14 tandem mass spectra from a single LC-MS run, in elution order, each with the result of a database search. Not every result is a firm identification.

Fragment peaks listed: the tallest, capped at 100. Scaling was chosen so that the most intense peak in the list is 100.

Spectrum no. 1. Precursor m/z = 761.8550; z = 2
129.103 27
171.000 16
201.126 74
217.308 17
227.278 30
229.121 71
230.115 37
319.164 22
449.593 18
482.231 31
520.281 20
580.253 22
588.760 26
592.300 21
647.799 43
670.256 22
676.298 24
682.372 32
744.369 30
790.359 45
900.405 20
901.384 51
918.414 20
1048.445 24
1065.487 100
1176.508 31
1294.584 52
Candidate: VETQFQNGHYD(+57.02)K, 75%
Ion assignments:
mz,ion
129.103,y(1)-18
201.126,a(2)
229.121,b(2)
230.115,internal TQ
319.164,y(2)
482.231,y(3)
588.760,y(9)-17^2+
647.799,y(10)^2+
790.359,y(6)
900.405,y(7)-18
901.384,y(7)-17
918.414,y(7)
1048.445,y(8)-17
1065.487,y(8)
1176.508,y(9)-17
1294.584,y(10)

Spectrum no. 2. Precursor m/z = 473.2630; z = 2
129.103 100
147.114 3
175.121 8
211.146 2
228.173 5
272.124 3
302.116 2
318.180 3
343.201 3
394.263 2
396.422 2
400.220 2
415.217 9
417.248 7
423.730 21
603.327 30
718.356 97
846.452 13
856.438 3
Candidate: VKDWVE(+14.02)R, 90%
Chemical formula: C43H68N12O12; Monoisotopic mass: 944.5080 Da; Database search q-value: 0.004; Order taken from the database: none
Ion assignments:
mz,ion
175.121,y(1)
211.146,b(2)-17
228.173,b(2)
302.116,internal DW
318.180,y(2)
343.201,b(3)
400.220,y(3)-17
415.217,y(6)-17^2+
417.248,y(3)
423.730,y(6)^2+
603.327,y(4)
718.356,y(5)
846.452,y(6)

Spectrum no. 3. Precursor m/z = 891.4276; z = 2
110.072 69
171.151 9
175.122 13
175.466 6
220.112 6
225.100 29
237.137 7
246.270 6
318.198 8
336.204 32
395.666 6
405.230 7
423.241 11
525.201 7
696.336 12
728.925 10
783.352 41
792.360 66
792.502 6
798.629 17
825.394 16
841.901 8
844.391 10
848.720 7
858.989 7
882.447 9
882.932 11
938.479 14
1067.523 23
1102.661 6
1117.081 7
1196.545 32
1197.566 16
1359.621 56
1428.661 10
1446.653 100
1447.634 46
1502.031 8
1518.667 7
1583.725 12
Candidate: VVHSYEELEE(+14.02)NYTR, 80%
Ion assignments:
mz,ion
110.072,immonium H
171.151,a(2)
175.122,y(1)
225.100,internal HS
237.137,internal VH
318.198,b(3)-18
336.204,b(3)
405.230,b(4)-18
423.241,b(4)
696.336,y(5)
783.352,y(12)-18^2+
792.360,y(12)^2+
825.394,y(6)
841.901,y(13)^2+
844.391,b(7)
882.932,precursor-17^2+
938.479,y(7)
1067.523,y(8)
1196.545,y(9)
1359.621,y(10)
1428.661,y(11)-18
1446.653,y(11)
1583.725,y(12)

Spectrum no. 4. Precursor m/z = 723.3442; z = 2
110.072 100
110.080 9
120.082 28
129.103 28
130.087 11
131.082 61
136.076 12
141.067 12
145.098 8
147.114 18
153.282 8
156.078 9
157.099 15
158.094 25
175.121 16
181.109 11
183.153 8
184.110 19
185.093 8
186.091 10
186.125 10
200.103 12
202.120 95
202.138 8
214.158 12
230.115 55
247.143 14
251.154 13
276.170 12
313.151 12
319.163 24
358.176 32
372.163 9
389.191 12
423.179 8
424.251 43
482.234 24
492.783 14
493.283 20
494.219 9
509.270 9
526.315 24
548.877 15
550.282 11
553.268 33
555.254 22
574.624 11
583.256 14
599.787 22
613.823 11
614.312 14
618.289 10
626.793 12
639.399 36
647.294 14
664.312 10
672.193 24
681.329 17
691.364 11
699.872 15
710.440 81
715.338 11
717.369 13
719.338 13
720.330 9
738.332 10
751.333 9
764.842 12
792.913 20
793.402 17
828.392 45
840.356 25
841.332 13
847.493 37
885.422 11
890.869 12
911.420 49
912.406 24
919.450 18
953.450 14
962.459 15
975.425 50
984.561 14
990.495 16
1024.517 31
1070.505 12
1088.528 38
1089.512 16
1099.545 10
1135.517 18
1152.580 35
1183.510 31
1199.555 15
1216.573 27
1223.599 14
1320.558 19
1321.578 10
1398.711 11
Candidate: (+57.02)-TAQIM(+15.99)FQAYGDK, 60%
Ion assignments:
mz,ion
120.082,immonium F
129.103,y(1)-18
130.087,y(1)-17
131.082,a(1)
136.076,immonium Y
147.114,y(1)
202.120,a(2)
230.115,b(2)
319.163,y(3)
358.176,b(3)
389.191,internal QIM(+15.99)
482.234,y(4)
553.268,y(5)
599.787,y(10)-18^2+
618.289,b(5)
681.329,y(6)
828.392,y(7)
975.425,y(8)
1024.517,y(9)-64
1070.505,y(9)-18
1088.528,y(9)
1152.580,y(10)-64
1199.555,y(10)-17
1216.573,y(10)

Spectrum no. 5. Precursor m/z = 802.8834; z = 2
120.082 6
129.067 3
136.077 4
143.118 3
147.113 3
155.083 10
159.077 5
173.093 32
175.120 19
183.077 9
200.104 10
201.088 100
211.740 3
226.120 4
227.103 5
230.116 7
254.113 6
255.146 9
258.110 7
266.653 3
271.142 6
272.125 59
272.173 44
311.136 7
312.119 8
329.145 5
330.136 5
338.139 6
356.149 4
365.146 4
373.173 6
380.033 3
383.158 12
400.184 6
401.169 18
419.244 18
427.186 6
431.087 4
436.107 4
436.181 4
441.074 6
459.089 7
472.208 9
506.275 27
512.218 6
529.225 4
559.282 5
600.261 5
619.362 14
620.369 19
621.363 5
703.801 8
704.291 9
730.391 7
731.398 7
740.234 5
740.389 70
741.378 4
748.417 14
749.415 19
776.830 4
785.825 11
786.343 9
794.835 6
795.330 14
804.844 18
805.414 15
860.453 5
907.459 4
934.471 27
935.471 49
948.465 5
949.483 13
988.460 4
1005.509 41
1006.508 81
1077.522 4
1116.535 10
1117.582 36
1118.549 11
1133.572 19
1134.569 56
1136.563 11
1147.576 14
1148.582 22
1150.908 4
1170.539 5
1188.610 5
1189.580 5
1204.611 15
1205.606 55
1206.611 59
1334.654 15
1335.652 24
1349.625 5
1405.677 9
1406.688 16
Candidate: AEAEAQAE(+57.02)ELSFPR, 65%; alternatively AEAEAQAEE(+57.02)LSFPR, 10%
Localization is not certain.
Ion assignments for the first candidate:
mz,ion
120.082,immonium F
173.093,a(2)
175.120,y(1)
183.077,b(2)-18
201.088,b(2)
254.113,b(3)-18
255.146,y(2)-17
271.142,internal AQA
272.125,b(3)
272.173,y(2)
311.136,internal EAQ-18
329.145,internal EAQ
373.173,a(4)
383.158,b(4)-18
400.184,internal AEAQ
401.169,b(4)
419.244,y(3)
472.208,b(5)
506.275,y(4)
600.261,b(6)
619.362,y(5)
730.391,y(6)-18
748.417,y(6)
934.471,y(7)
1005.509,y(8)
1116.535,y(9)-17
1133.572,y(9)
1204.611,y(10)

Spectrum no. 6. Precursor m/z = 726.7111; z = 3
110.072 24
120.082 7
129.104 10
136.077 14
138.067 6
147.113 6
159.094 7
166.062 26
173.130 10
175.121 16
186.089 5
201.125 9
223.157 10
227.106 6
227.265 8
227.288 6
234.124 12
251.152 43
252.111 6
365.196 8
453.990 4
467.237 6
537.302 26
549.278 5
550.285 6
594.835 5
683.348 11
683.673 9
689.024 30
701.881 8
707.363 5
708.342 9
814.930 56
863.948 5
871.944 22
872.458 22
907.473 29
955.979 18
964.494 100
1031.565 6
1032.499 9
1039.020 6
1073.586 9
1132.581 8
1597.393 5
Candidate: IHNANPELTDGQIQ(+0.98)AMLRR, 45%; alternatively IHNANPELTDGQ(+0.98)IQAMLRR, 40%
Localization is not certain.
Ion assignments for the first candidate:
mz,ion
110.072,immonium H
175.121,y(1)
186.089,internal NA
223.157,a(2)
227.106,internal PE
251.152,b(2)
252.111,internal HN
365.196,b(3)
537.302,y(9)^2+
701.881,y(12)^2+
814.930,y(14)^2+
871.944,y(15)^2+
907.473,y(16)^2+
955.979,y(17)-17^2+
964.494,y(17)^2+
1073.586,y(9)

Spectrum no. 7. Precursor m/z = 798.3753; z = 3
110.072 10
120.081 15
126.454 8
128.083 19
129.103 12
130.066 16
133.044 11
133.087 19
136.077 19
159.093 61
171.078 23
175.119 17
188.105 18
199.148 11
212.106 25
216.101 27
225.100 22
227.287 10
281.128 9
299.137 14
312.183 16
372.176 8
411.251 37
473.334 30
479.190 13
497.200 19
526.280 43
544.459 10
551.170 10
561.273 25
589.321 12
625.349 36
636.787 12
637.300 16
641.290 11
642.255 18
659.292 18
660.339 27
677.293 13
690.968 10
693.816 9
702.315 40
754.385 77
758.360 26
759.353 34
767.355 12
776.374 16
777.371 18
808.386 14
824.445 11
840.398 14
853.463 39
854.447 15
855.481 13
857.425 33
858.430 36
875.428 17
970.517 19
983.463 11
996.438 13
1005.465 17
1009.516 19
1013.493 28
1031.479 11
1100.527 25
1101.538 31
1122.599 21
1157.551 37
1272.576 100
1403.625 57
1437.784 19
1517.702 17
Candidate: ASGFHYNVLSC(+57.02)EGC(+57.02)KGFFRR with an M+1 precursor, 20%; alternatively ASGFHYN(+0.98)VLSC(+57.02)EGC(+57.02)KGFFRR, 15%
The extra dalton could be deamidation or an isotope peak.
Ion assignments for the first candidate:
mz,ion
110.072,immonium H
120.081,immonium F
133.044,immonium C(cam)
136.077,immonium Y
175.119,y(1)
188.105,a(3)
216.101,b(3)
625.349,y(4)
693.816,y(11)-17^2+
702.315,y(11)^2+
808.386,y(13)^2+
970.517,y(7)
1403.625,y(11)

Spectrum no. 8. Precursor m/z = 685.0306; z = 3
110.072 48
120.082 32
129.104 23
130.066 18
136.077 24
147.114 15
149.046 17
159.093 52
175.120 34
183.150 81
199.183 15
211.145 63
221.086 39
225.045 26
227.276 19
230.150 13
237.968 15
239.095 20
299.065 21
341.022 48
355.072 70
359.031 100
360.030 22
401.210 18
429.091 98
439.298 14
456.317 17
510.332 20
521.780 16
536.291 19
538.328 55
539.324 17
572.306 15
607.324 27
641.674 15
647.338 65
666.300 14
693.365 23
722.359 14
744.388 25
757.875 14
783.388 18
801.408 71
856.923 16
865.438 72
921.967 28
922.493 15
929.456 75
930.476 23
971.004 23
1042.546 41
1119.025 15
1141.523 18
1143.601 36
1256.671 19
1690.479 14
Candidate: IPLSQEEITLQGHAFE(+14.02)AR, 85%
Chemical formula: C91H145N25O29; Monoisotopic mass: 2052.0640 Da; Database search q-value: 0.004; Order taken from the database: S4-Q5, F15-A17
Ion assignments:
mz,ion
110.072,immonium H
120.082,immonium F
175.120,y(1)
183.150,a(2)
211.145,b(2)
401.210,y(7)^2+
521.780,y(9)^2+
536.291,y(4)
539.324,b(5)
572.306,y(10)^2+
607.324,y(5)
647.338,y(17)^3+
693.365,y(12)^2+
744.388,y(6)
757.875,y(13)^2+
783.388,y(7)-18
801.408,y(7)
856.923,y(15)-17^2+
865.438,y(15)^2+
921.967,y(16)^2+
929.456,y(8)
1042.546,y(9)
1143.601,y(10)
1256.671,y(11)

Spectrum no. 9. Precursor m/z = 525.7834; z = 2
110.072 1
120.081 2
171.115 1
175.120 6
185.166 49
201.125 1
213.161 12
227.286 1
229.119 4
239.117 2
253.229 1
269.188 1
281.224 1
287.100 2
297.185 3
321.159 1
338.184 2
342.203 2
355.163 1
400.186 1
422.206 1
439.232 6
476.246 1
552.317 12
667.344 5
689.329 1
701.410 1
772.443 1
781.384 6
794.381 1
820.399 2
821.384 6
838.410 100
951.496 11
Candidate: VIGNDITYR, 99%
Chemical formula: C46H75N13O15; Monoisotopic mass: 1049.5506 Da; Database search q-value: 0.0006; Order taken from the database: none
Ion assignments:
mz,ion
171.115,internal IG
175.120,y(1)
185.166,a(2)
201.125,internal DI-28
213.161,b(2)
229.119,internal DI
287.100,internal GND
321.159,y(2)-17
338.184,y(2)
400.186,internal IGND
422.206,y(3)-17
439.232,y(3)
476.246,y(8)^2+
552.317,y(4)
667.344,y(5)
781.384,y(6)
820.399,y(7)-18
821.384,y(7)-17
838.410,y(7)
951.496,y(8)

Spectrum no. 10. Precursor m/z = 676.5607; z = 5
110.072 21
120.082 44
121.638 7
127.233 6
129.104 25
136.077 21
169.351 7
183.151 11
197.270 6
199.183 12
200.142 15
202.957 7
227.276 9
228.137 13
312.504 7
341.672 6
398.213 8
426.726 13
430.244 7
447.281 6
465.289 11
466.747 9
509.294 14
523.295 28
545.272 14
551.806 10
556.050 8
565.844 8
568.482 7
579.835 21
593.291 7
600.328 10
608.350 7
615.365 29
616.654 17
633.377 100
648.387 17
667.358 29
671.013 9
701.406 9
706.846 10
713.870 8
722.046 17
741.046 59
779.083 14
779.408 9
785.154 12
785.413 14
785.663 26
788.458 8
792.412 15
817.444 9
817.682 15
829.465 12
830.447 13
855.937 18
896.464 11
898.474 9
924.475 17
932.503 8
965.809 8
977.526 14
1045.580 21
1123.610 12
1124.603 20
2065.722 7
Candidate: LKEREEFLIPIYHQVAVQFAD(+57.02)LHDTPGR, 30%; alternatively LKEREEFLIPIYHQVAVQFADLH(+57.02)DTPGR, 5%
Localization is not certain.
Ion assignments for the first candidate:
mz,ion
110.072,immonium H
120.082,immonium F
136.077,immonium Y
341.672,y(6)^2+
398.213,y(7)^2+
430.244,y(4)
466.747,b(7)^2+
523.295,b(8)^2+
545.272,y(5)
579.835,b(9)^2+
593.291,y(10)^2+
616.654,y(16)^3+
671.013,y(17)^3+
706.846,y(12)^2+
741.046,y(19)^3+
785.413,b(6)
855.937,y(15)^2+
924.475,y(16)^2+
932.503,b(7)
1045.580,b(8)

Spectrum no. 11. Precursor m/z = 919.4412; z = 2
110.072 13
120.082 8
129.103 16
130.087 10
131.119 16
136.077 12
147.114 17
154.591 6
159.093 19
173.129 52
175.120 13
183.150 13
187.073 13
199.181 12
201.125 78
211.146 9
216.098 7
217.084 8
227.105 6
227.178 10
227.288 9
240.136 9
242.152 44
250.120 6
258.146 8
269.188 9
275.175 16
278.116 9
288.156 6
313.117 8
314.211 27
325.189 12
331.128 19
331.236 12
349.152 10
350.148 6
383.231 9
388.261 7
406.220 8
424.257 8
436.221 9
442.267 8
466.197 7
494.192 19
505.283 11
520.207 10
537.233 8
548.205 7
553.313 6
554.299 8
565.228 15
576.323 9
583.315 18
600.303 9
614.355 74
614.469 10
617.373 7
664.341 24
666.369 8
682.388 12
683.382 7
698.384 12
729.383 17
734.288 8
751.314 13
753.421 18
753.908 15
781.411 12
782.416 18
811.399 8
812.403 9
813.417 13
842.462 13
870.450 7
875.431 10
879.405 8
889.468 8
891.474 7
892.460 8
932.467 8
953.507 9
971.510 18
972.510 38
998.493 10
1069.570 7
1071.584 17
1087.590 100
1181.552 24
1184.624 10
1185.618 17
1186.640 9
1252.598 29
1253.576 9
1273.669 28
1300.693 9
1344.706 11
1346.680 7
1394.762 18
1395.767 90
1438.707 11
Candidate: DTNYAWPTAEIAVMGAK, 99%
Chemical formula: C82H124N20O26S; Monoisotopic mass: 1836.8716 Da; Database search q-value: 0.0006; Order taken from the database: D1-T2, P7-I11, G15-A16
Ion assignments:
mz,ion
129.103,y(1)-18
130.087,y(1)-17
136.077,immonium Y
147.114,y(1)
159.093,immonium W
201.125,y(2)-17
217.084,b(2)
258.146,y(3)-17
275.175,y(3)
313.117,b(3)-18
331.128,b(3)
349.152,internal NYA
406.220,y(4)
466.197,a(4)
494.192,b(4)
505.283,y(5)
537.233,a(5)
548.205,b(5)-17
565.228,b(5)
576.323,y(6)
583.315,internal PTAEIA
664.341,y(13)-17^2+
734.288,b(6)-17
751.314,b(6)
1069.570,y(11)-18
1087.590,y(11)
1273.669,y(12)
1344.706,y(13)

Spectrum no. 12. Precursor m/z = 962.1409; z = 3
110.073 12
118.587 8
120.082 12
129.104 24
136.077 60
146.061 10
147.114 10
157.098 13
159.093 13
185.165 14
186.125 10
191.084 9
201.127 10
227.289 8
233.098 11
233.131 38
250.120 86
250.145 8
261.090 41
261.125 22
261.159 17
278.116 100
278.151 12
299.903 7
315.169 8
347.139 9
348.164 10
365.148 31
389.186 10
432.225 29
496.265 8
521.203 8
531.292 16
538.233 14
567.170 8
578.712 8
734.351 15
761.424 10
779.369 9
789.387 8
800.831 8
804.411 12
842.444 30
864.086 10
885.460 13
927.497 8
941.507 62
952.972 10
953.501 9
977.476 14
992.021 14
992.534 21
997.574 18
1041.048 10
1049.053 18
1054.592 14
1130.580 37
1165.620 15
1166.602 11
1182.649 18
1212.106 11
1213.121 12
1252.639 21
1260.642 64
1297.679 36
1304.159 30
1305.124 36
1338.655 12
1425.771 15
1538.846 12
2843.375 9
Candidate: NYSPYYNTIDDLKDQIVD(-18.01)LTVGNNK, 65%; alternatively NYSPYYNTIDDLKDQIVDLT(-18.01)VGNNK, 20%
Localization is not certain.
Ion assignments for the first candidate:
mz,ion
129.104,y(1)-18
136.077,immonium Y
147.114,y(1)
157.098,internal VG
233.131,internal PY-28
250.120,a(2)
261.090,b(2)-17
261.125,internal PY
261.159,y(2)
278.116,b(2)
347.139,b(3)-18
365.148,b(3)
432.225,y(4)
531.292,y(5)
538.233,internal PYYN
761.424,y(14)-17^2+
842.444,y(8)
941.507,y(9)
992.021,y(18)^2+
1049.053,y(19)^2+
1054.592,y(10)
1130.580,y(20)^2+
1165.620,y(11)-17
1182.649,y(11)
1212.106,y(21)^2+
1260.642,y(22)^2+
1297.679,y(12)
1304.159,y(23)^2+
1425.771,y(13)
1538.846,y(14)

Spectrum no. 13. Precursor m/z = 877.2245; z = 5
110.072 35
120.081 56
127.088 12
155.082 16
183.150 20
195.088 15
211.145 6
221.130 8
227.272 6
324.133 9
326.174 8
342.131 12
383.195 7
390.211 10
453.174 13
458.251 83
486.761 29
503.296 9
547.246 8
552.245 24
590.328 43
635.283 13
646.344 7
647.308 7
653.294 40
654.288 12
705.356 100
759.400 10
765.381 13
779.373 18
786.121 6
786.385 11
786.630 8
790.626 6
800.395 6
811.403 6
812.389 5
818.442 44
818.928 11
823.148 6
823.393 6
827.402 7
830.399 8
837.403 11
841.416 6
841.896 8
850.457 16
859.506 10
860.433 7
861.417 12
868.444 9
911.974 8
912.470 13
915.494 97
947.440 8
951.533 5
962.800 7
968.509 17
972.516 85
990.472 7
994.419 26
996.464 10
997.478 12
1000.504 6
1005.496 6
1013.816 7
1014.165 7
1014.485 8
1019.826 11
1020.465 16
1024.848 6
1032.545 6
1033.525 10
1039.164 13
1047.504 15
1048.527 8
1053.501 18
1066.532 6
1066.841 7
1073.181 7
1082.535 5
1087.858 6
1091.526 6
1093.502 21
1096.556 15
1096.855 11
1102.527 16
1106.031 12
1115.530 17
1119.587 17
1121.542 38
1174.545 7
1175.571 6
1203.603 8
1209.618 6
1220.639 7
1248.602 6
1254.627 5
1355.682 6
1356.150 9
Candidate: unassigned

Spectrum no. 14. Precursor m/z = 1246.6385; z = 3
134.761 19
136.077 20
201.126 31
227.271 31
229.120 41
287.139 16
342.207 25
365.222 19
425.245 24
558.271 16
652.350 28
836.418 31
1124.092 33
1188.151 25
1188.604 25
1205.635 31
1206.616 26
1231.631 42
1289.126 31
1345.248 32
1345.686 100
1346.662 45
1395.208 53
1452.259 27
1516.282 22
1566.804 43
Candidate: DILTYTELVLDSQGQLVEMNRLPGGN(+0.98)EVGMVAFK, 30%; alternatively DILTYTELVLDSQGQLVEMN(+0.98)RLPGGNEVGMVAFK, 30%; alternatively DILTYTELVLDSQGQ(+0.98)LVEMNRLPGGNEVGMVAFK, 20%
Localization is not certain.
Ion assignments for the first candidate:
mz,ion
136.077,immonium Y
201.126,a(2)
229.120,b(2)
342.207,b(3)
365.222,y(3)
425.245,b(4)-18
652.350,y(6)
836.418,b(7)
1124.092,y(21)^2+
1188.604,y(12)-18
1206.616,y(12)
1231.631,y(23)^2+
1289.126,y(24)^2+
1345.686,y(25)^2+
1395.208,y(26)^2+
1516.282,y(28)^2+
1566.804,y(29)^2+

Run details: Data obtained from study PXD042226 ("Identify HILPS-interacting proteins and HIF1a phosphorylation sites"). In terms of species, the sample is from Homo sapiens. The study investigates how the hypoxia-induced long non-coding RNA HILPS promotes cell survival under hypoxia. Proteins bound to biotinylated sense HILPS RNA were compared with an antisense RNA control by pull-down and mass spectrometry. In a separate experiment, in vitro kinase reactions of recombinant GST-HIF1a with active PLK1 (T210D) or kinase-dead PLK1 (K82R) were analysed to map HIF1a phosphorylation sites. The proteins were cleaved with trypsin. Which instrument and fragmentation? Q Exactive and HCD.